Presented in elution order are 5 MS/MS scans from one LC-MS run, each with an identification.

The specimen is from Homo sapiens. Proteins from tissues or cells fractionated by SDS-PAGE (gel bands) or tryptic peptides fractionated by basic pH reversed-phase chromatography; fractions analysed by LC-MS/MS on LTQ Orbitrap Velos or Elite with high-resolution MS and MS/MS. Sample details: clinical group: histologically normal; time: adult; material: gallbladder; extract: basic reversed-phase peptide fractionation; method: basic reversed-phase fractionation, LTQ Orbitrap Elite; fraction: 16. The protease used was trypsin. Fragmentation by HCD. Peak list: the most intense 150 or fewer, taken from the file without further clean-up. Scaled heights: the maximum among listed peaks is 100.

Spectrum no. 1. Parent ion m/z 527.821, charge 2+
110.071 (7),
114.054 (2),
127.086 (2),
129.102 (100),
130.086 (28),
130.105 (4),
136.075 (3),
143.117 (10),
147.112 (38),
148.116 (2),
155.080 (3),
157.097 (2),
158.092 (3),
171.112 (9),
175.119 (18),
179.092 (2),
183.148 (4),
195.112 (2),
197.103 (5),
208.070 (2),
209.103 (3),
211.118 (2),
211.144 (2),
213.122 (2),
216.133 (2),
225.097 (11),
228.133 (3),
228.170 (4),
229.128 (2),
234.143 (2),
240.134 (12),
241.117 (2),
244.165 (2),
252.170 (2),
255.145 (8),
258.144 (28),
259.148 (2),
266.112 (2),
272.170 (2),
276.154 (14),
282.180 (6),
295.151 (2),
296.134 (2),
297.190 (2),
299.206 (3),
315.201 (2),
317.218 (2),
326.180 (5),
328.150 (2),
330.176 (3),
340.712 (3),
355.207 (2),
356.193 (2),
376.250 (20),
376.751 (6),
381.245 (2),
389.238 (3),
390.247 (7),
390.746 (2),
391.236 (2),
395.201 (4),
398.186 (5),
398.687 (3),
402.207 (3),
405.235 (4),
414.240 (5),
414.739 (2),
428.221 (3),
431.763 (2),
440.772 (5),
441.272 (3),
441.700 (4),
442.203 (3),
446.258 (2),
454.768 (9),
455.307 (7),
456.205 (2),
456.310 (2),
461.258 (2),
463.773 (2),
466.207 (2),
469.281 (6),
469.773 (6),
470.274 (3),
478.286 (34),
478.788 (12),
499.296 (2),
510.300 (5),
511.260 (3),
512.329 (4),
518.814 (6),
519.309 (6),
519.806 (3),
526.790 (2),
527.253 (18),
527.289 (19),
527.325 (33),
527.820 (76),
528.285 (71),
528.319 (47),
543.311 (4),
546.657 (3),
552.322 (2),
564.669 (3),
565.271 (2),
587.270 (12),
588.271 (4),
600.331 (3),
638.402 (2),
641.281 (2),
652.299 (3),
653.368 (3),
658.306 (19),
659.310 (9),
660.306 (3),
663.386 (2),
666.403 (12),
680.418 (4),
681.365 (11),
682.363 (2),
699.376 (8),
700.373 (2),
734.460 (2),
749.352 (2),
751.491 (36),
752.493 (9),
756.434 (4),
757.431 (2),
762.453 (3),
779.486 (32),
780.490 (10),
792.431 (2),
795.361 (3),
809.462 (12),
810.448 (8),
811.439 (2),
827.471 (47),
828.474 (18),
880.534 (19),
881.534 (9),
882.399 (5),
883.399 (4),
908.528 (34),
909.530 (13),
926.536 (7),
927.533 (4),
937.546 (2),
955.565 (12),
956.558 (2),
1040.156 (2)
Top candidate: VKARGPGLEK
Probability: 99%
Molecular formula: C46H83N15O13
Taxon: Homo sapiens
Annotation: 129.102 y1-H2O | 527.820 parent 2+ | 528.319 parent 2+ isotope | 827.471 y8 | 147.112 y1 | 751.491 a8 | 908.528 b9 | 478.286 y9 2+ | 779.486 b8 | 258.144 y2-H2O | 130.086 y1-NH3 | 880.534 a9 | 828.474 y8 isotope | 276.154 y2 | 909.530 b9 isotope | 666.403 b7 | 478.788 y9 2+ isotope | 955.565 y9 | 809.462 y8-H2O | 780.490 b8 isotope | 143.117 internal-GL-CO | 881.534 a9 isotope | 752.493 a8 isotope | 171.112 internal-GL | 454.768 b9 2+ | 810.448 y8-NH3 | 390.247 b8 2+ | 455.307 b4 | 518.814 parent-H2O 2+ | 282.180 b3-NH3 | 469.773 y9-NH3 2+ | 519.309 parent-NH3 2+ | 469.281 y9-H2O 2+ | 414.240 y8 2+ | 512.329 b5 | 756.434 y7 | 130.105 y1-H2O isotope | 405.235 y8-H2O 2+ | 228.170 b2 | 543.311 y5 | 600.331 y6 | 155.080 internal-GP | 519.806 parent-NH3 2+ isotope | 389.238 y3 | 470.274 y9-NH3 2+ isotope | 299.206 b3 | 762.453 b8-NH3 | 127.086 internal-GP-CO | 446.258 y4 | 211.144 b2-NH3 | 381.245 b8-H2O 2+ | 259.148 y2-H2O isotope | 937.546 y9-H2O | 390.746 b8 2+ isotope | 148.116 y1 isotope | 757.431 y7 isotope | 414.739 y8 2+ isotope | 456.310 b4 isotope

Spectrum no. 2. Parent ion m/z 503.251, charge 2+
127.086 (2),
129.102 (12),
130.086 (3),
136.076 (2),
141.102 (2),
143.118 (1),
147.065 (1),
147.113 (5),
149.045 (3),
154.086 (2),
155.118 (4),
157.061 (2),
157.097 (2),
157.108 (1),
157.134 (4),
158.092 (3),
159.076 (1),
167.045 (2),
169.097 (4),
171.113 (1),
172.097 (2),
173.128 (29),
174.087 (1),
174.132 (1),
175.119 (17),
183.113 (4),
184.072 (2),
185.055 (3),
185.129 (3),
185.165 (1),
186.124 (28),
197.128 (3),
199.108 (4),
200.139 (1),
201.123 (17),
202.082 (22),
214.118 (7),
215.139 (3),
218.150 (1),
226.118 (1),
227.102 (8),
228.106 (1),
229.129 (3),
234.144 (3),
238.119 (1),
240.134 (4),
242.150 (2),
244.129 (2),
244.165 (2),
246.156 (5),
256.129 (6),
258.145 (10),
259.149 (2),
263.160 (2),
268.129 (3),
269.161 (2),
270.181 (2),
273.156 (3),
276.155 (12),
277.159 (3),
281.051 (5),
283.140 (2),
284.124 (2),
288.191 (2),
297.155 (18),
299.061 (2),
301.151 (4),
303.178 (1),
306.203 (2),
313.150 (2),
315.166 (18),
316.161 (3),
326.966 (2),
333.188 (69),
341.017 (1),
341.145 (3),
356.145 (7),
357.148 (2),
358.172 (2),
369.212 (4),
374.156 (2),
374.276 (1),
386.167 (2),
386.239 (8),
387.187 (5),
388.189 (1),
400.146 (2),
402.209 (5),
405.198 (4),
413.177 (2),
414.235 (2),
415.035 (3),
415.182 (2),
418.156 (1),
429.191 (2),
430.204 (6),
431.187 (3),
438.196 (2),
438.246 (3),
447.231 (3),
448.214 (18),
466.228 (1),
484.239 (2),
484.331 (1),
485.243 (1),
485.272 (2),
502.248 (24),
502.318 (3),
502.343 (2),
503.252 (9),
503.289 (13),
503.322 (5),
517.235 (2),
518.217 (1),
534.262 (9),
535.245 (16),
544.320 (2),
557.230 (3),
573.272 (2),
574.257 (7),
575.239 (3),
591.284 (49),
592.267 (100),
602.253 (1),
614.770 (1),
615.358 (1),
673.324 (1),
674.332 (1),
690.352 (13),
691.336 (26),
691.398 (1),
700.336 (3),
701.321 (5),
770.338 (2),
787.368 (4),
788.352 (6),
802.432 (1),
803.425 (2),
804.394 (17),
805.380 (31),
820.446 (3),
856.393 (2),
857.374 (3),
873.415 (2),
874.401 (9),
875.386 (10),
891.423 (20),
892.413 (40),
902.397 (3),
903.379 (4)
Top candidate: ISNVGSN(deam)SAR
Probability: 99%
Molecular formula: C39H68N14O17
Taxon: Homo sapiens
Annotation: 592.267 y6 | 333.188 y3 | 892.413 y9 | 805.380 y8 | 173.128 a2 | 186.124 internal-NV-CO | 691.336 y7 | 202.082 internal-SN | 297.155 b3-H2O | 448.214 y4 | 315.166 b3 | 201.123 b2 | 175.119 y1 | 535.245 y5 | 129.102 internal-VG-CO | 875.386 y9-NH3 | 874.401 y9-H2O | 503.252 parent 2+ | 386.239 a4 | 214.118 internal-NV | 574.257 y6-H2O | 788.352 y8-NH3 | 430.204 y4-H2O | 246.156 y2 | 183.113 b2-H2O | 301.151 internal-SNV | 787.368 y8-H2O | 431.187 y4-NH3 | 575.239 y6-NH3 | 229.129 y2-NH3 | 158.092 y1-NH3 | 316.161 y3-NH3 | 268.129 y5 2+ | 414.235 b4 | 244.129 internal-VGS | 184.072 internal-SN-H2O | 157.097 internal-VG | 283.140 internal-SNV-H2O | 517.235 y5-H2O | 358.172 internal-SNVG | 438.196 y9-NH3 2+ | 518.217 y5-NH3 | 226.118 internal-VGS-H2O | 174.132 a2 isotope | 159.076 internal-SA | 157.108 y1-H2O | 174.087 internal-SN-CO

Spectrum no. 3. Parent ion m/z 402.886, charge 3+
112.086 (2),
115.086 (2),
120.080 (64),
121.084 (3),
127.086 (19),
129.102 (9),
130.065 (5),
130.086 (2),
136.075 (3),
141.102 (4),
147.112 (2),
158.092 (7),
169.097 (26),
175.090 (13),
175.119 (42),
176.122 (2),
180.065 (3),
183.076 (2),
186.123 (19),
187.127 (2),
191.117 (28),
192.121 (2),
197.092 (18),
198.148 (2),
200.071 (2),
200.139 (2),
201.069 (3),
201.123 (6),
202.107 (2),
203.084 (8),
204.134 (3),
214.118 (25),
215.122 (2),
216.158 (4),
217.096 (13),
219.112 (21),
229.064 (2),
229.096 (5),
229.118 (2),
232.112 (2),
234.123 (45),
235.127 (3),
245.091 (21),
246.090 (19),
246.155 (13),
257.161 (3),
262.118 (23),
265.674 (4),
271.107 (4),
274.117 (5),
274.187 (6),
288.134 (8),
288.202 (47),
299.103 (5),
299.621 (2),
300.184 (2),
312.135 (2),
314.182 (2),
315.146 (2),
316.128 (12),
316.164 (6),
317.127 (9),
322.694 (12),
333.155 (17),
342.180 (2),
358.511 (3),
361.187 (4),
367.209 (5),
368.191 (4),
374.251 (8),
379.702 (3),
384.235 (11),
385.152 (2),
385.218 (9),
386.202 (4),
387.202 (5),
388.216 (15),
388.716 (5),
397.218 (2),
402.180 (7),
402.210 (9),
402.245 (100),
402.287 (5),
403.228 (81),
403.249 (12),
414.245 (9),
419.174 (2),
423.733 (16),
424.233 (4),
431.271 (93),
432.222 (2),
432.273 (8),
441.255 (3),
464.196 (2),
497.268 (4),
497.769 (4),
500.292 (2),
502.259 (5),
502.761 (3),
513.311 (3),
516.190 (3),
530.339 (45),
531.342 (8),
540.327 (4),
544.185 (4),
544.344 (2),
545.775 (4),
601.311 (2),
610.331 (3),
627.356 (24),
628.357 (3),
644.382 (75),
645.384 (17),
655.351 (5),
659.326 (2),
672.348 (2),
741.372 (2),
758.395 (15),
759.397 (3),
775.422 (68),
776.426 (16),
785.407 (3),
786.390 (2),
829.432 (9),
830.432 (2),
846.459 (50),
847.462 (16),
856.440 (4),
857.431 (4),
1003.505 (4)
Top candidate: VNFAMNVGKAR
Probability: 99%
Molecular formula: C52H87N17O14S
Taxon: Homo sapiens
Annotation: 431.271 y4 | 644.382 y6 | 775.422 y7 | 120.080 imm. F | 846.459 y8 | 234.123 internal-NF-CO | 530.339 y5 | 175.119 y1 | 191.117 internal-FA-CO | 214.118 b2 | 627.356 y6-NH3 | 262.118 internal-NF | 219.112 internal-FA | 186.123 a2 | 246.090 internal-MN | 197.092 b2-NH3 | 333.155 internal-NFA | 645.384 y6 isotope | 847.462 y8 isotope | 776.426 y7 isotope | 423.733 y8 2+ | 758.395 y7-NH3 | 388.216 y7 2+ | 175.090 internal-AM-CO | 246.155 y2 | 322.694 y6 2+ | 317.127 internal-AMN | 829.432 y8-NH3 | 414.245 y4-NH3 | 374.251 y3 | 531.342 y5 isotope | 432.273 y4 isotope | 203.084 internal-AM | 158.092 y1-NH3 | 402.180 internal-MNVG | 388.716 y7 2+ isotope | 497.268 y9 2+ | 497.769 y9 2+ isotope | 361.187 b3 | 424.233 y8 2+ isotope | 265.674 y5 2+ | 545.775 y10-NH3 2+ | 759.397 y7-NH3 isotope | 379.702 y7-NH3 2+ | 628.357 y6-NH3 isotope | 235.127 internal-NF-CO isotope | 121.084 imm. F isotope | 513.311 y5-NH3 | 257.161 y5-NH3 2+ | 464.196 internal-NFAM | 200.139 internal-KA | 192.121 internal-FA-CO isotope | 112.086 imm. R-NH3 | 432.222 b4 | 314.182 y6-NH3 2+ | 830.432 y8-NH3 isotope | 176.122 y1 isotope | 187.127 a2 isotope | 215.122 b2 isotope

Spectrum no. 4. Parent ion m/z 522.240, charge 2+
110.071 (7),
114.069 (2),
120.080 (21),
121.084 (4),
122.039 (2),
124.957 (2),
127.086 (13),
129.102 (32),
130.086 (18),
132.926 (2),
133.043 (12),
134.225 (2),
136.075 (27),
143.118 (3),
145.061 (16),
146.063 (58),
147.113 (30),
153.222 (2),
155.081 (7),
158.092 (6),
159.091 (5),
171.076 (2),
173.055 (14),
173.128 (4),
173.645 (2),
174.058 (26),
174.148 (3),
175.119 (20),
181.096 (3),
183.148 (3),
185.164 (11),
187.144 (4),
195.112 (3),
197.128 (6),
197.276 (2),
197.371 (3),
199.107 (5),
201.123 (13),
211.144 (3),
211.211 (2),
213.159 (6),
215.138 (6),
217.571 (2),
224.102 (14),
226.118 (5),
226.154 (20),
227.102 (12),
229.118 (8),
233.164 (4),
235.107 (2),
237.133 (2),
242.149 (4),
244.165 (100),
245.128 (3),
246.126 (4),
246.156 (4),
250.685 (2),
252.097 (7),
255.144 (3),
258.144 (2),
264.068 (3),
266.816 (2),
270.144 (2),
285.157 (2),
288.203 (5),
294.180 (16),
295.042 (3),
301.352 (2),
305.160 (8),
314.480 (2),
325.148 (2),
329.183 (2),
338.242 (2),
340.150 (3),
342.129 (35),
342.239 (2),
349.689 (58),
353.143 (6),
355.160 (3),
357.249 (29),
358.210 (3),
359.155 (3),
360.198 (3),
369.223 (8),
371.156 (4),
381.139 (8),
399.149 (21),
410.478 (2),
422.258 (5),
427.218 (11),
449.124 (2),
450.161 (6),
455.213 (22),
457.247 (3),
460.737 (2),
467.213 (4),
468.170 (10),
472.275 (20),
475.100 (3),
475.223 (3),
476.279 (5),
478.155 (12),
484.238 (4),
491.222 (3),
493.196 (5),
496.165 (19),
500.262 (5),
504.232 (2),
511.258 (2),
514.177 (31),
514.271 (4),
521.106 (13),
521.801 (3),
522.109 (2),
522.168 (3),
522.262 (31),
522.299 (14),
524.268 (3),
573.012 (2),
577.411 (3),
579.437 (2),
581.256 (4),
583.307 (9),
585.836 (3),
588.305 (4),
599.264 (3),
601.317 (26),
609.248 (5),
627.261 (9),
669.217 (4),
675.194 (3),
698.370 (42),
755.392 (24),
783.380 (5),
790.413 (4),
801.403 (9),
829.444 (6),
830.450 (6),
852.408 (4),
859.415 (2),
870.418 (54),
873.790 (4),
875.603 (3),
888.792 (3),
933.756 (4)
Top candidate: (carb)-MNGPEDLPK
Probability: 90%
Molecular formula: C43H70N12O16S
Taxon: Homo sapiens
Annotation: 244.165 y2 | 349.689 y6 2+ | 698.370 y6 | 342.129 internal-PED | 129.102 y1-H2O | 147.113 y1 | 357.249 y3 | 601.317 y5 | 755.392 y7 | 455.213 internal-PEDL | 399.149 internal-GPED | 226.154 y2-H2O | 472.275 y4 | 130.086 y1-NH3 | 583.307 y5-H2O | 852.408 y8-NH3

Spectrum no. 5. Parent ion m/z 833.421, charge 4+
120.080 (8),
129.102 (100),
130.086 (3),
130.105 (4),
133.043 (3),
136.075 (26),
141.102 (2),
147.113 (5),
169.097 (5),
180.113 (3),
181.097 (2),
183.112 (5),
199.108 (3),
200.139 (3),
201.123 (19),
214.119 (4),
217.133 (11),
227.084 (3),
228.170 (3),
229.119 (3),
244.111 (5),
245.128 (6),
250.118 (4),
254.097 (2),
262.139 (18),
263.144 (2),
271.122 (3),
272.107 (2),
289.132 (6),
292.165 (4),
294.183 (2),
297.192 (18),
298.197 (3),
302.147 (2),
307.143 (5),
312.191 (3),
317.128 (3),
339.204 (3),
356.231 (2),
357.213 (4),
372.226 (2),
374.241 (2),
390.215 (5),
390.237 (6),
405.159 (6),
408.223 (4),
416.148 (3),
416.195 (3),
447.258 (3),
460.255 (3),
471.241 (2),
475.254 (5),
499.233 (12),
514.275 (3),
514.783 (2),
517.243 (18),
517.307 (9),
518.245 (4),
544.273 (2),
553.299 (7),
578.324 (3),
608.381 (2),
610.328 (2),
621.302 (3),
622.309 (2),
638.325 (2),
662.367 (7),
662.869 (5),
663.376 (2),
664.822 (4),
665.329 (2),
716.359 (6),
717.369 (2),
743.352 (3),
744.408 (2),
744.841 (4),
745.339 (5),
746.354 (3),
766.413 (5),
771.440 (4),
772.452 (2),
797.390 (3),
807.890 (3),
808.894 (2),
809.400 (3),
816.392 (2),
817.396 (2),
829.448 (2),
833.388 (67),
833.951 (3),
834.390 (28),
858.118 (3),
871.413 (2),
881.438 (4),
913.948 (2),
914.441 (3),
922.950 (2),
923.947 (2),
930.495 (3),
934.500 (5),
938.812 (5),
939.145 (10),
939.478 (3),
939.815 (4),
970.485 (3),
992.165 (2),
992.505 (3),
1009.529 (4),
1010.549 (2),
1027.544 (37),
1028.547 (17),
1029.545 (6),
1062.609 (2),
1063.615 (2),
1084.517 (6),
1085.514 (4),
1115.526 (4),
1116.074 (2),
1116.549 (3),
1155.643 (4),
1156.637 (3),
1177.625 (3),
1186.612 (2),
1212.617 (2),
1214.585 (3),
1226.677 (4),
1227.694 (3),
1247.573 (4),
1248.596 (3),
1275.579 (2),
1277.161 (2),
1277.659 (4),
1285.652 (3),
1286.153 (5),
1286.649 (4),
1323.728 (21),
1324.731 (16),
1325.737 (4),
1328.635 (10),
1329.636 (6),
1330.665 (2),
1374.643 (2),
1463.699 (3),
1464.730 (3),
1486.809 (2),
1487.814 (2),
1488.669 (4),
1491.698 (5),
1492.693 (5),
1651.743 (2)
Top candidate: EVKC(cam)PFPSRPDNGFVNYPAKPTLYYKDK
Probability: 99%
Molecular formula: C154H228N38O43S
Taxon: Homo sapiens
Annotation: 129.102 y1-H2O | 1027.544 y8 | 136.075 imm. Y | 1323.728 y11 | 201.123 a2 | 262.139 y2 | 297.192 internal-PAK | 517.243 b4 | 1028.547 y8 isotope | 1324.731 y11 isotope | 499.233 b4-H2O | 217.133 internal-PF-CO | 939.145 y24 3+ isotope | 120.080 imm. F | 553.299 y4 | 662.367 y11 2+ | 289.132 internal-KC(cam) | 405.159 internal-C(cam)PF | 245.128 internal-PF | 390.237 y3 | 1084.517 b9-NH3 | 1029.545 y8 2nd isotope | 716.359 y5 | 938.812 y24 3+ | 1286.153 y22 2+ isotope | 475.254 internal-PTLY | 147.113 y1 | 766.413 internal-PTLYYK | 662.869 y11 2+ isotope | 169.097 internal-PA | 939.815 y24 3+ 3rd isotope | 130.105 y1-H2O isotope | 1325.737 y11 2nd isotope | 1155.643 y9 | 250.118 b4-H2O 2+ | 1009.529 y17 2+ | 214.119 internal-VN | 1286.649 y22 2+ 2nd isotope | 292.165 internal-YK | 518.245 b4 isotope | 1085.514 b9-NH3 isotope | 1277.659 y22-NH3 2+ isotope | 357.213 b3 | 1226.677 y10 | 200.139 internal-AK | 743.352 b6-H2O | 1156.637 y9 isotope | 130.086 y1-NH3 | 578.324 y9 2+ | 930.495 y7 | 339.204 b3-H2O | 1285.652 y22 2+ | 312.191 internal-PTL | 939.478 y24 3+ 2nd isotope | 514.275 y8 2+ | 228.170 internal-VK | 914.441 b16-NH3 2+ | 199.108 internal-PT | 460.255 internal-YPAK | 992.505 y25 3+ isotope | 229.119 b2 | 133.043 imm. C(cam) | 298.197 internal-PAK isotope | 816.392 b14 2+ | 294.183 internal-PTL-H2O | 922.950 b16 2+ | 829.448 y6 | 663.376 y11 2+ 2nd isotope | 141.102 internal-PA-CO | 913.948 b16-H2O 2+ | 1487.814 y12 isotope | 263.144 y2 isotope | 992.165 y25 3+ | 181.097 internal-PT-H2O | 1486.809 y12 | 1277.161 y22-NH3 2+ | 717.369 y5 isotope | 372.226 y3-H2O